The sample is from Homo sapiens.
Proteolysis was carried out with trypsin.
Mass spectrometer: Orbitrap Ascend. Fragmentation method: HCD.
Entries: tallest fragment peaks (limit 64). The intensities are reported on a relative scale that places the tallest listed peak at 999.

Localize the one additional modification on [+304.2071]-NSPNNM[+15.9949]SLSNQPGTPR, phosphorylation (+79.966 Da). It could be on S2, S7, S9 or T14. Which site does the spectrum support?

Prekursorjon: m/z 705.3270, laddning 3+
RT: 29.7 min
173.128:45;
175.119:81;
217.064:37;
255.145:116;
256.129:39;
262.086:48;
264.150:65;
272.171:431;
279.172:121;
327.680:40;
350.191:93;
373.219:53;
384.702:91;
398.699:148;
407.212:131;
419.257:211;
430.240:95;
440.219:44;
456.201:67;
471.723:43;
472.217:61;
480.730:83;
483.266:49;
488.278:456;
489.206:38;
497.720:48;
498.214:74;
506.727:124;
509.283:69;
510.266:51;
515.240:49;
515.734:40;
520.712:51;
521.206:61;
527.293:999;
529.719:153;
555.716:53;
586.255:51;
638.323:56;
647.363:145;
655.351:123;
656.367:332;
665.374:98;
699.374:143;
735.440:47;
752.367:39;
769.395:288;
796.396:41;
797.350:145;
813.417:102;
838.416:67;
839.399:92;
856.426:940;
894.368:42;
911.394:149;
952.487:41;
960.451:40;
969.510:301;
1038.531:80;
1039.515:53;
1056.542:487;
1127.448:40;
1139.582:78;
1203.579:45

Modified at S2: [+304.2071]-NS[+79.9663]PNNM[+15.9949]SLSNQPGTPR. The evidence from b4 at 797.350, b5 at 911.394 and y10 at 1056.542 fits S2 and not S7. A modification at S2 accounts for y8 at 856.426, y9 at 969.510 and y10 at 1056.542, whereas one at S9 does not. Looking at y5 at 527.293, y8 at 856.426 and y10 at 1056.542, the match is with S2, not with T14.

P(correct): 99%
Fragment assignments:
mz,ion
175.119,y1
255.145,y2-NH3
256.129,PGT internal
262.086,NM[+15.9949] internal
264.150,y5^2+
272.171,y2
373.219,y3
419.257,b1
430.240,y4
488.278,b2-H3PO4
509.283,y5-H2O
510.266,y5-NH3
527.293,y5
586.255,b2
638.323,y6-NH3
655.351,y6
699.374,b4-H3PO4
752.367,y7-NH3
769.395,y7
797.350,b4
813.417,b5-H3PO4
838.416,y8-H2O
839.399,y8-NH3
856.426,y8
894.368,b5-NH3
911.394,b5
952.487,y9-NH3
960.451,b6-H3PO4
969.510,y9
1038.531,y10-H2O
1039.515,y10-NH3
1056.542,y10
1127.448,b7-H2O
1139.582,y11-CH4SO
1203.579,y11